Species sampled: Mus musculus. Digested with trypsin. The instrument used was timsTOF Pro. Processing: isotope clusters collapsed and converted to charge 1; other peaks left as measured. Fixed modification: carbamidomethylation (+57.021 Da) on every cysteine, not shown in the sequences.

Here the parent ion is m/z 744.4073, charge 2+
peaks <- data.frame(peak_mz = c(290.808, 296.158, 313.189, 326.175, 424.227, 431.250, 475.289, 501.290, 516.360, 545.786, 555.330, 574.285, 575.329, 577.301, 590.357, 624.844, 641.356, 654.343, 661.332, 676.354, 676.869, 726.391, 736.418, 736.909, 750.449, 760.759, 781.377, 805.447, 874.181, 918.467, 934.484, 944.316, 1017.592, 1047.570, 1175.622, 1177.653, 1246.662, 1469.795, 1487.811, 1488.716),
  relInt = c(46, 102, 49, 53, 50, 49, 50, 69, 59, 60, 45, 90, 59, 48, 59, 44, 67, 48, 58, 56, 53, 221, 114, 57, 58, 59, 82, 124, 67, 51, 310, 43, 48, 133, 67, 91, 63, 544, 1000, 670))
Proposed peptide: QLAQIETDLK[+86.0368]SR (confidence 0.35)
Precursor neutral mass: 1486.800 Da
Peaks accounted for:
- b3-NH3+, 296.158
- b3+, 313.189
- b4-NH3+, 424.227
- y6+, 805.447
- y7+, 934.484
- y8+, 1047.570
- y9+, 1175.622
- y10+, 1246.662
- prec+, 1487.811